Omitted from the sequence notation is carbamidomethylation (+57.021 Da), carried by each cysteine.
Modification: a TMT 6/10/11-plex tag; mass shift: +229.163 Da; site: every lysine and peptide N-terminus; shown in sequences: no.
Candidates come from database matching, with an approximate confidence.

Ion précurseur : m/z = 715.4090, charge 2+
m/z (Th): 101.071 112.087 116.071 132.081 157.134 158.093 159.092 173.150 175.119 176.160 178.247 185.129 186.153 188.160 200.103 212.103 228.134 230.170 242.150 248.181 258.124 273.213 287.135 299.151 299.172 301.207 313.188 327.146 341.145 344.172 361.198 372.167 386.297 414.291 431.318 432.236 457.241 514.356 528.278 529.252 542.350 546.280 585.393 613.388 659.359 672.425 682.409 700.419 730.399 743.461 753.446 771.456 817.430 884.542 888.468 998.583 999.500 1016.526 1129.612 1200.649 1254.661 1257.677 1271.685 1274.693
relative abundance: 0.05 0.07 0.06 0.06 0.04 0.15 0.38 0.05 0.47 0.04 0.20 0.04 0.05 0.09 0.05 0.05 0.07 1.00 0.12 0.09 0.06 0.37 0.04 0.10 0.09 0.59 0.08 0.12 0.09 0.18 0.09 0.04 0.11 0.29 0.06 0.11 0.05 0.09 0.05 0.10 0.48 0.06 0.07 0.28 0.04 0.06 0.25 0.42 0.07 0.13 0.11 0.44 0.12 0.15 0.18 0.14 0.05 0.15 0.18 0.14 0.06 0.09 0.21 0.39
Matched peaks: 175.119 [y1]; 361.198 [y2]; 432.236 [y3]; 546.280 [y4]; 659.359 [y5]; 730.399 [y6]; 817.430 [y7]; 888.468 [y8]; 1016.526 [y9]; 1129.612 [y10]; 301.207 [b1]; 414.291 [b2]; 542.350 [b3]; 613.388 [b4]; 700.419 [b5]; 771.456 [b6]; 884.542 [b7]; 998.583 [b8]; 158.093 [y1-NH3]; 344.172 [y2-NH3]; 529.252 [y4-NH3]; 999.500 [y9-NH3]; 682.409 [b5-H2O]; 753.446 [b6-H2O]; 273.213 [a1]; 386.297 [a2]; 514.356 [a3]; 585.393 [a4]; 672.425 [a5]; 743.461 [a6]; 157.134 [int AL-CO]; 185.129 [int AL]; 200.103 [int QA]; 228.134 [int LN]; 242.150 [int LQ]; 258.124 [int AW]; 287.135 [int QAS]; 299.172 [int ALN]; 313.188 [int LQA]; 372.167 [int NAW]; 101.071 [imm(Q)]; 112.087 [imm(R-NH3)]; 159.092 [imm(W)]; 230.170 [intact tag]
Candidate: ALQASALNAWR (confidence 99%)
Precursor error: -0.4 ppm
Intensity explained: 80%
Bond coverage: 10 of 10
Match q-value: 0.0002
Protein: Fructose-bisphosphate aldolase C (ALDOC, P09972)
Species: Homo sapiens
Observed mass: 1428.803 Da
Residues whose order the peaks leave open: none

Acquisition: Biological source: Homo sapiens. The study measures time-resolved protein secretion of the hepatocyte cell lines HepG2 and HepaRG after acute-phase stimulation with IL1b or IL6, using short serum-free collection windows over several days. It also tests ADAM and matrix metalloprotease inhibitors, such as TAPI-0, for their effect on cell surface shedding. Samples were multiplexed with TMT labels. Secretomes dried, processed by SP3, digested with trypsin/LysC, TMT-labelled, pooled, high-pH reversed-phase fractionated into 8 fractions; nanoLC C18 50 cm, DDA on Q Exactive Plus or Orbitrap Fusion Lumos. Experimental condition: material: secretome (cell culture supernatant). Protein cleavage by trypsin.